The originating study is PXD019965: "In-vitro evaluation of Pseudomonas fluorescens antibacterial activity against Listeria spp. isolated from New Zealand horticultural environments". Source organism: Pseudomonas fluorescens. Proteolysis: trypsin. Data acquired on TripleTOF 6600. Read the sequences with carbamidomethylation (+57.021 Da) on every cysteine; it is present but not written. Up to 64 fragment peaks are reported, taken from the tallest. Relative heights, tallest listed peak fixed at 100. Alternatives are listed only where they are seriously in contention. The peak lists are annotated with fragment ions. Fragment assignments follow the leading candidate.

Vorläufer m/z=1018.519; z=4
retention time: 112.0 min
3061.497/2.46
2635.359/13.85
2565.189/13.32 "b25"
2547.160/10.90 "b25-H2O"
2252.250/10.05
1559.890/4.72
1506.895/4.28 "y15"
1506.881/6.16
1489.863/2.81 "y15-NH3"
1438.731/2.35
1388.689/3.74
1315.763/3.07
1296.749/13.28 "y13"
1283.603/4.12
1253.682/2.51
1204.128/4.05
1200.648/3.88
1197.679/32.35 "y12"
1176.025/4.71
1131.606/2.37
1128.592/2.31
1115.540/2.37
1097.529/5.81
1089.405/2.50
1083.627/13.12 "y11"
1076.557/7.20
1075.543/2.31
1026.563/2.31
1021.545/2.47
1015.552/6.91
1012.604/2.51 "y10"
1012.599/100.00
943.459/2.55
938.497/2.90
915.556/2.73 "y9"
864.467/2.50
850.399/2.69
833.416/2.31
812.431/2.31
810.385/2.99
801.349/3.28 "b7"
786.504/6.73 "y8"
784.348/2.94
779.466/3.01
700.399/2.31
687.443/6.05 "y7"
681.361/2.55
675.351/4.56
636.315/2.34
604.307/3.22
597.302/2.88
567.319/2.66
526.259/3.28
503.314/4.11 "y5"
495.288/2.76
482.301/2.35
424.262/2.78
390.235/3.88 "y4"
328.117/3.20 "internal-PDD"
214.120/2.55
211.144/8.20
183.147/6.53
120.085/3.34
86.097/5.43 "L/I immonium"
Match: LTPDDMQGACFTISSLGHIGGTGFTPIVNAPEVAILGVSK (confidence 0.90)
PTMs: only the fixed ones | Formula: C180H288N46O57S2 | Order not shown by the fragments: L1-Q7, G8-T25, P26-I27, A34-I35, G37-K40